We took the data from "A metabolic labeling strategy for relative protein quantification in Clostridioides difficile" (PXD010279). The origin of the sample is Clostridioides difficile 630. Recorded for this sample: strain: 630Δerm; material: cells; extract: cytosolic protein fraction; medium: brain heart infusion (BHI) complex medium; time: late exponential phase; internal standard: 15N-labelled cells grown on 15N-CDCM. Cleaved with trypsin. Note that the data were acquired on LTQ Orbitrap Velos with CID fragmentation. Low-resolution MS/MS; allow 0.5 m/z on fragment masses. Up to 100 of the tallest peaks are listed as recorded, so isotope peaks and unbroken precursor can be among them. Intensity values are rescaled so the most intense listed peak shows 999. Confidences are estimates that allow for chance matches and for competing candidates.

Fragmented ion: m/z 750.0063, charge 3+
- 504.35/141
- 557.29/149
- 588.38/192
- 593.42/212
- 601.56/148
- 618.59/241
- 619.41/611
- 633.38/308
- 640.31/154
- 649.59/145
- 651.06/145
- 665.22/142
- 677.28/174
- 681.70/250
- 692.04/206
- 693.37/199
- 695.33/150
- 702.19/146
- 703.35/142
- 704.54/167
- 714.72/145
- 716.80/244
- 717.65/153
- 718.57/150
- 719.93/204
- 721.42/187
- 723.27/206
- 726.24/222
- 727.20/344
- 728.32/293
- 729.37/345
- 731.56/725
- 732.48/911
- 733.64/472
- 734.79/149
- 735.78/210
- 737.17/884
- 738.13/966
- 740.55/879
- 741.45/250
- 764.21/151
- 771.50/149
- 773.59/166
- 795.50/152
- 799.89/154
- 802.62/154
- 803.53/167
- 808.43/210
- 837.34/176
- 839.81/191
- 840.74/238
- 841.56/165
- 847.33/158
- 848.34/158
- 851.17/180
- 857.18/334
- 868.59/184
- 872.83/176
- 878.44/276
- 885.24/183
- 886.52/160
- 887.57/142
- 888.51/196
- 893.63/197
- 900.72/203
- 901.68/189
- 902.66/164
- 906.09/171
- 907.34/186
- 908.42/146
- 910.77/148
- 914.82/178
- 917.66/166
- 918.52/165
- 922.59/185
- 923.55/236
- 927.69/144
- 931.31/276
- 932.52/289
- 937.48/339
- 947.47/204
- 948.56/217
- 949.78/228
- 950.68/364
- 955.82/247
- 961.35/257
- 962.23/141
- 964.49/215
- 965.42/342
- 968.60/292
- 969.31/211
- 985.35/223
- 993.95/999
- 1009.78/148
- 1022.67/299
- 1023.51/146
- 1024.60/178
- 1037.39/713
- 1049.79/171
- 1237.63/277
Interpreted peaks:
- y4+, 504.35
- b12++ or b6+, 593.42
- y5+, 633.38
- y12++, 692.04
- y6+, 732.48
- y6+ iso1, 733.64
- y7+, 803.53
- b16++, 808.43
- y16++, 857.18
- y8-H2O+, 932.52
- b18++, 937.48
- y8+, 950.68
- b10+, 965.42
- b19++, 993.95
- b20++, 1037.39
Putative peptide: EYGGEGGDTVGYIM(ox)AVEELSR
Match probability: 99%
Elemental formula: C95H146N24O37S
Calculated mass: 2247.0001 Da
Precursor mass error: -1.4 ppm
Share of listed intensity explained: 24%
Cleavages seen: 11 of 20
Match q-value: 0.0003
Protein's organism: Clostridioides difficile
Residues the ladder does not order: E1-E5, G6-T9, G11-I13